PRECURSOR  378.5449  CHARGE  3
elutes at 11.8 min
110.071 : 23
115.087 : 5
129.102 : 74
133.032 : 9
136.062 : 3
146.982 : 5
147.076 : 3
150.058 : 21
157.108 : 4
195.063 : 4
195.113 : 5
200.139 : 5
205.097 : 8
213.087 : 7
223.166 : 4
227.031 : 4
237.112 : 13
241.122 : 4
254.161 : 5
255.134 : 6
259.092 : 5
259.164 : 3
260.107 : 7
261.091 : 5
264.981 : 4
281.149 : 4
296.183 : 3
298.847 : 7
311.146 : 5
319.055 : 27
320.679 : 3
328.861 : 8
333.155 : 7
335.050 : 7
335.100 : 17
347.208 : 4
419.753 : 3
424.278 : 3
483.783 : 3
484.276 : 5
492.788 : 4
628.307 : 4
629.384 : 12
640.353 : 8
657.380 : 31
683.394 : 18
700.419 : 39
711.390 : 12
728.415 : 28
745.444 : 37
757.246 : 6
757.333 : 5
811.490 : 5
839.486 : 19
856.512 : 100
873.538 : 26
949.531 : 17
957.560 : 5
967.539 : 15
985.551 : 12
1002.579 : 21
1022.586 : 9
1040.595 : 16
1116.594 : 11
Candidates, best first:
1. RRKSEAKQM	secure, 99%
Modified residues: none; Formula: C45H84N18O14S; Precursor mass error: -0.6 ppm; Intensity explained: 41%; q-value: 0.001; Protein: Leucine-rich repeat-containing protein 41 (LRRC41, Q15345); Organism: Homo sapiens
Matched peaks: 150.06 is y1, 157.11 is b2++, 260.11 is y2-H2O, 261.09 is y2-NH3, 296.18 is b2-NH3, 320.68 is b5-NH3++, 419.75 is b7-H2O++, 424.28 is b3-NH3, 483.78 is b8-H2O++, 484.28 is b8-NH3++, 492.79 is b8++, 629.38 is a5, 640.35 is b5-NH3, 657.38 is b5, 700.42 is a6, 711.39 is b6-NH3, 728.42 is b6, 839.49 is b7-NH3, 856.51 is b7, 967.54 is b8-NH3

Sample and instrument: Species sampled: Homo sapiens. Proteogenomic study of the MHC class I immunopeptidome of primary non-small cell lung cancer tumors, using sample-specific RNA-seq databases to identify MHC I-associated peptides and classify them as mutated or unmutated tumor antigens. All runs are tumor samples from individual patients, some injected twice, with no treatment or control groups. The sample: material: lung tumor tissue; clinical group: non-small cell lung carcinoma; extract: MHC class I immunoprecipitation (W6/32), eluted peptides. A protease was not used on the sample before the peptides were measured. Source instrument: orbitrap.